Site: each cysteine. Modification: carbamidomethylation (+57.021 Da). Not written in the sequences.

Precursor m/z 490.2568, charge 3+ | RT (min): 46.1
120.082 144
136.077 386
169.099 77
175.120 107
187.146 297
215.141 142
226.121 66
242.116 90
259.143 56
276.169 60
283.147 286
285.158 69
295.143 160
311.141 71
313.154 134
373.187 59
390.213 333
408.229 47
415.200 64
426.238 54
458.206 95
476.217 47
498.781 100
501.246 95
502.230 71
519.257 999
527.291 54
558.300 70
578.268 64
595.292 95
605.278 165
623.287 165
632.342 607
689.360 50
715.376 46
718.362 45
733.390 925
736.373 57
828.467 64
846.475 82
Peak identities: [(175.120, "y1 +R"), (276.169, "y2 +T"), (390.213, "y3 +N"), (519.257, "y4 +E"), (632.342, "y5 +L"), (733.390, "y6 +T"), (846.475, "y7 +I"), (311.141, "b2 +YF"), (623.287, "b6"), (736.373, "b7 +I"), (259.143, "y2-NH3"), (373.187, "y3-NH3"), (501.246, "y4-H2O"), (502.230, "y4-NH3"), (715.376, "y6-H2O"), (828.467, "y7-H2O"), (498.781, "y9-H2O^2"), (527.291, "y10-H2O^2"), (605.278, "b6-H2O"), (718.362, "b7-H2O"), (283.147, "a2"), (595.292, "a6"), (169.099, "internal PA"), (187.146, "internal IT-CO"), (215.141, "internal IT"), (226.121, "internal GPA"), (242.116, "internal SGP"), (313.154, "internal SGPA"), (120.082, "immonium F"), (136.077, "immonium Y")]
Peptide: YFSGPAITLENTR [0.99]
Modifications: none | Formula: C66H101N17O21 | Calculated monoisotopic mass: 1467.7358 Da | Precursor mass error: +8.7 ppm | From protein: Ubiquitin conjugation factor E4 B (UBE4B, O95155) | Taxon: Homo sapiens

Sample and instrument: Sample organism: Homo sapiens. Enzyme used for proteolysis: trypsin. Note that fragmentation was by HCD.